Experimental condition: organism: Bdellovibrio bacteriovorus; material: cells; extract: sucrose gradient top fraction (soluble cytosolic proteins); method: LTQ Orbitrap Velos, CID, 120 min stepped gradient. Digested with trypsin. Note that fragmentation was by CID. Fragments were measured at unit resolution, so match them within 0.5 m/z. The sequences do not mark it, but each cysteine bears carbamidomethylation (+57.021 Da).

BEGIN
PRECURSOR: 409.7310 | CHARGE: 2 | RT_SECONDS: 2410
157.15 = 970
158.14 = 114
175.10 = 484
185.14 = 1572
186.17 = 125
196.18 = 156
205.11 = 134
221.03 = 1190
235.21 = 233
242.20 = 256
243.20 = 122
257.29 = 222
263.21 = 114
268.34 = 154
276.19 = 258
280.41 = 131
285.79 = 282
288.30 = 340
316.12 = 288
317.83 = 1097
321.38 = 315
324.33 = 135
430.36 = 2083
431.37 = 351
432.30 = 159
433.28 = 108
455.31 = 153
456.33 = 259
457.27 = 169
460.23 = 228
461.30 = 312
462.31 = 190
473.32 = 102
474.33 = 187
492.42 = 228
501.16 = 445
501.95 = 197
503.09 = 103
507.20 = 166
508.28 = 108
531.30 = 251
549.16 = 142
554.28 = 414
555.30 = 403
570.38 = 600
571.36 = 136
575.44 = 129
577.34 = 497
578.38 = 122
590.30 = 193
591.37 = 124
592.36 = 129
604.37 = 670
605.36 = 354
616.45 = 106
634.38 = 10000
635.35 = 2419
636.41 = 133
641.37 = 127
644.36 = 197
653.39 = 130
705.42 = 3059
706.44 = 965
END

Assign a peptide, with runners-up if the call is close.
1. IAGM(+15.99)AALR	near certain

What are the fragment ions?
mz,ion
175.10,y1
288.30,y2
430.36,y4
577.34,y5
634.38,y6
317.83,y6++
705.42,y7
185.14,b2
242.20,b3
460.23,b5
531.30,b6
157.15,a2 or y1-H2O
431.37,y4 isotope
578.38,y5 isotope
635.35,y6 isotope
706.44,y7 isotope